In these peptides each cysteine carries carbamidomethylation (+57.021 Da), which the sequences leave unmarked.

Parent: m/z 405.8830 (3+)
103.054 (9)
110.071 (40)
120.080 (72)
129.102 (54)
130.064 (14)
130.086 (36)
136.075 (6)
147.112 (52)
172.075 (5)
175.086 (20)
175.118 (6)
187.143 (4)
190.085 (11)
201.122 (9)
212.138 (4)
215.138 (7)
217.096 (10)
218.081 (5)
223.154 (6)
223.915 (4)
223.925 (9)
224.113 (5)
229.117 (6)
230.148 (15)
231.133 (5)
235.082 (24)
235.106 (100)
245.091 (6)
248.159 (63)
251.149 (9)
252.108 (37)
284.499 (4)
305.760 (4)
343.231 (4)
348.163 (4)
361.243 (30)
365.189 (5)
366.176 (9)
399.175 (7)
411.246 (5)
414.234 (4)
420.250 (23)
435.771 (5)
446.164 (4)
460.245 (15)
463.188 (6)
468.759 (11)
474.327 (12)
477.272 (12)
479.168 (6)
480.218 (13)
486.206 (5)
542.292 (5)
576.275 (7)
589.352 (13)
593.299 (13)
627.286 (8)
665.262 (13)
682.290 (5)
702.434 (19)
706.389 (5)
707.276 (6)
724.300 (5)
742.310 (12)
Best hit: DFNHIDILTK (0.99)
Mods: none | Error: -1.9 ppm | Share of listed intensity explained: 75% | Bond coverage: 8 of 9
Explained peaks:
m/z 147.112: y1
m/z 248.159: y2
m/z 361.243: y3
m/z 474.327: y4
m/z 589.352: y5
m/z 702.434: y6
m/z 420.250: y7^2
m/z 477.272: y8^2
m/z 627.286: b5
m/z 742.310: b6
m/z 129.102: y1-H2O
m/z 130.086: y1-NH3
m/z 230.148: y2-H2O
m/z 231.133: y2-NH3
m/z 343.231: y3-H2O
m/z 411.246: y7-H2O^2
m/z 468.759: y8-NH3^2
m/z 542.292: y9-NH3^2
m/z 245.091: b2-H2O
m/z 724.300: b6-H2O
m/z 235.106: a2
m/z 187.143: internal LT-CO
m/z 201.122: internal ID-CO
m/z 215.138: internal LT
m/z 223.154: internal HI-CO
m/z 224.113: internal NH-CO
m/z 229.117: internal ID
m/z 251.149: internal HI
m/z 252.108: internal NH
m/z 365.189: internal NHI
m/z 366.176: internal HID
m/z 399.175: internal FNH
m/z 480.218: internal NHID
m/z 110.071: Imm-H
m/z 120.080: Imm-F

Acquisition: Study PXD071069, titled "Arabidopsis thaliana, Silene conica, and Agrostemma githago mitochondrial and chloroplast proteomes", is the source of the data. The sample: organism: Arabidopsis thaliana; strain: Col-0; material: purified chloroplasts from rosette leaves; time: about 9 weeks after sowing; medium: potting mix, short day (10 h light); extract: PreOmics iST lysis, S-trap tryptic digest. The proteins were cleaved with trypsin. Instrument used: Q Exactive HF. Fragmentation used: HCD.